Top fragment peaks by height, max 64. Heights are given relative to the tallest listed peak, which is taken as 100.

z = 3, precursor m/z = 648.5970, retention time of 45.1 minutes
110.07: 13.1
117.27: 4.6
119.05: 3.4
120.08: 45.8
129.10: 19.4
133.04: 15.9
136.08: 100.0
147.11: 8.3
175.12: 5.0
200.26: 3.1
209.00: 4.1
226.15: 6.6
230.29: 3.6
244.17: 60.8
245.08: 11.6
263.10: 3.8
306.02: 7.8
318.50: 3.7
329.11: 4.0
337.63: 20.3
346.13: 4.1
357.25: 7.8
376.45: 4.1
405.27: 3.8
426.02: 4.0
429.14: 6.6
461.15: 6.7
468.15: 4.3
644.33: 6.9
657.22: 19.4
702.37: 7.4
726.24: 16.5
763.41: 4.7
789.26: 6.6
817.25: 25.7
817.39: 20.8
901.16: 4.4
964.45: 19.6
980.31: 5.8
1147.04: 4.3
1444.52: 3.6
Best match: C(+57.02)MHGGNC(+57.02)YFDETDLPK
Confidence: near certain, 99%
Could also be: none found
PTMs: carbamidomethylation on C1 and carbamidomethylation on C7
Calculated monoisotopic mass: 1942.7648 Da
Mass error: +2.2 ppm
Protein: Low-density lipoprotein receptor-related protein 2 (LRP2, P98164)
Location: 4383-4398
Measured neutral mass: 1942.769 Da
Annotated peaks: 136.08 imm(Y); 244.17 y2; 120.08 imm(F); 817.25 b7; 817.39 y7; 964.45 y8; 657.22 b6; 129.10 y1-H2O; 133.04 a1; 110.07 imm(H); 245.08 internal DE; 147.11 y1; 357.25 y3; 702.37 y6; 461.15 internal DETD; 226.15 y2-H2O; 429.14 b3; 789.26 a7; 980.31 b8; 468.15 b4-H2O; 346.13 internal DET; 329.11 b6 2+; 263.10 internal FD

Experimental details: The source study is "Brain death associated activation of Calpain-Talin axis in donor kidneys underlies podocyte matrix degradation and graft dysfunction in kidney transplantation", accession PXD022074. The sample analysed here came from Homo sapiens. Conditions of this sample: run type: fraction series; material: kidney cortex biopsy, pooled; fraction: gel slice 01. Enzymatic digestion was performed using trypsin. The mass spectrometer was Q Exactive HF.